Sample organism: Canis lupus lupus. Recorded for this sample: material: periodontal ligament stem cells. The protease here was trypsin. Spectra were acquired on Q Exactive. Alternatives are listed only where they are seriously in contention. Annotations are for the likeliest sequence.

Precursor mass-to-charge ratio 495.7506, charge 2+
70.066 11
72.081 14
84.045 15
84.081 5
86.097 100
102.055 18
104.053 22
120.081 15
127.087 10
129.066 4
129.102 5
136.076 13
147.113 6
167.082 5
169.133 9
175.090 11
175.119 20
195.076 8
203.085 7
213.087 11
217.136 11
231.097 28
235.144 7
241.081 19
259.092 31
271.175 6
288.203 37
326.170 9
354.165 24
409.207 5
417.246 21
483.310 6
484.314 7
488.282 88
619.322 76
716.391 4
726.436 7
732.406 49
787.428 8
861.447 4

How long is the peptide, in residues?
It contains 8 residues.

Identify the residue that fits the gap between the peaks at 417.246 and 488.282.
The distance between the peaks is 71.036, which fits the residue mass of alanine (A), 71.037.

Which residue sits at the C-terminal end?
Arginine, R.

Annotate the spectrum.
84.05 imm(E-H2O), 86.10 imm(L/I), 102.06 a1, 104.05 imm(M), 175.09 int(MA-CO), 175.12 y1, 203.09 int(MA), 231.10 a2, 241.08 b2-H2O, 259.09 b2, 271.18 y2-NH3, 288.20 y2, 354.17 b3-H2O, 417.25 y3, 488.28 y4, 619.32 y5, 732.41 y6, 861.45 y7

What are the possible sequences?
EELMAELR - firm, 99%

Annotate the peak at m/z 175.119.
m/z 175.119 is assigned as y1, that is, the last residue (R), charge 1+.